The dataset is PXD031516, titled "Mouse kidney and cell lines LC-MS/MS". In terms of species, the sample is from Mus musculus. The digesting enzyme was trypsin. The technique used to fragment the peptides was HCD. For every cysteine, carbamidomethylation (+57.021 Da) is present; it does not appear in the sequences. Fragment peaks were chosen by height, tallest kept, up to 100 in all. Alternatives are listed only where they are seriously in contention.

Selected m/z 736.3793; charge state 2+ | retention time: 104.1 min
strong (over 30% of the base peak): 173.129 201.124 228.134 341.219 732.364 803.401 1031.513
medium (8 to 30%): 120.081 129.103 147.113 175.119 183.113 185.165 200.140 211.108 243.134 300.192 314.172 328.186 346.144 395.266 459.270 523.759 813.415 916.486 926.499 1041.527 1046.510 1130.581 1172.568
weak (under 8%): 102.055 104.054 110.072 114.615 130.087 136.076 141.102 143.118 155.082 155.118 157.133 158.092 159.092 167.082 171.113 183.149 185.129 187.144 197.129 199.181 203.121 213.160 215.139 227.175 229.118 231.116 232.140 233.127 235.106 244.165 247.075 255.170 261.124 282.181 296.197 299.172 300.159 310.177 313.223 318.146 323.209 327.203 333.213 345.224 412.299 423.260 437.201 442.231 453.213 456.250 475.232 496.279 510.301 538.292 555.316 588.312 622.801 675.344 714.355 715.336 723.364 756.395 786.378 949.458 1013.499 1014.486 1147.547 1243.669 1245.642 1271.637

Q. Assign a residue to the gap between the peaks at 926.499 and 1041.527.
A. Observed 115.028, residue mass 115.027, matched to aspartate (D).

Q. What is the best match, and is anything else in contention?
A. SLVMDIGPYYSVK (confident, 99%)

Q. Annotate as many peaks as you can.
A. y(1) (147.113), y(3) (333.213), y(4) (496.279), y(6) (756.395), y(8) (926.499), y(9) (1041.527), y(10) (1172.568), y(11) (1271.637), b(2) (201.124), b(3) (300.192), b(8) (813.415), y(1)-H2O (129.103), y(1)-NH3 (130.087), b(2)-H2O (183.113), b(3)-H2O (282.181), a(2) (173.129), GPY internal (318.146), VMD internal (346.144), M immonium (104.054), Y immonium (136.076)
Looks chimeric with: LNLVDLAGSENIGR, 2+, precursor 735.90. Ions: y(1) (175.119), b(2) (228.134), y(2) (232.140), b(3) (341.219), y(3) (345.224), y(4) (459.270), b(5) (555.316), y(5) (588.312), y(6) (675.344), y(7) (732.364), y(8) (803.401), y(9) (916.486), y(10) (1031.513), y(11) (1130.581), y(12) (1243.669)